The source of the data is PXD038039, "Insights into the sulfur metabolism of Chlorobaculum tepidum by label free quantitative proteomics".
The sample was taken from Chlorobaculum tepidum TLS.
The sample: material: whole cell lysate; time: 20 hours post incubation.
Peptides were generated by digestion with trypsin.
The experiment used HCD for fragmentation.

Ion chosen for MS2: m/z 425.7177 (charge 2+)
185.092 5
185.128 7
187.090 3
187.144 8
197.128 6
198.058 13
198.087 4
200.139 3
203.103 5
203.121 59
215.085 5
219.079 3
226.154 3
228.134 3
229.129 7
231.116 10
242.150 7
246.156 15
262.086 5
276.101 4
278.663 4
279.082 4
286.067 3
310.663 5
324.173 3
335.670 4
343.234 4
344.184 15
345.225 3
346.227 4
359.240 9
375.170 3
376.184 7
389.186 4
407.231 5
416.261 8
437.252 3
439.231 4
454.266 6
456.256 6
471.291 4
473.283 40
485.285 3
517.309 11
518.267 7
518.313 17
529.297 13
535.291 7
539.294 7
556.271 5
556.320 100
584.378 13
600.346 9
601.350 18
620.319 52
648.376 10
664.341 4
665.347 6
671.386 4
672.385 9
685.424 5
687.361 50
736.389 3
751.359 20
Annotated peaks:
246.156,y2
359.240,y3
473.283,y4
620.319,y5
310.663,y5 2+
751.359,y6
376.184,y6 2+
231.116,b2
229.129,y2-NH3
456.256,y4-NH3
556.320,y5-CH4SO
278.663,y5-CH4SO 2+
687.361,y6-CH4SO
344.184,y6-CH4SO 2+
203.121,a2
375.170,internal M[Oxidation]NI
Candidate sequences:
1. VMM[Oxidation]NIAR	99%
Mods: oxidation on M3
Calculated monoisotopic mass: 849.4201 Da
Error: +0.9 ppm
Intensity explained: 58%
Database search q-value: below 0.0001
From protein: Beta-ketoacyl-[acyl-carrier-protein] synthase III (fabH, Q8KAP2)
Observed mass: 849.421 Da
Residues whose order the peaks leave open: A6-R7
Probable second peptide in the scan: LAM[Oxidation]TAAVR (2+), giving b2 185.128, y3 345.225, y4 416.261, y5 517.309, y6 664.341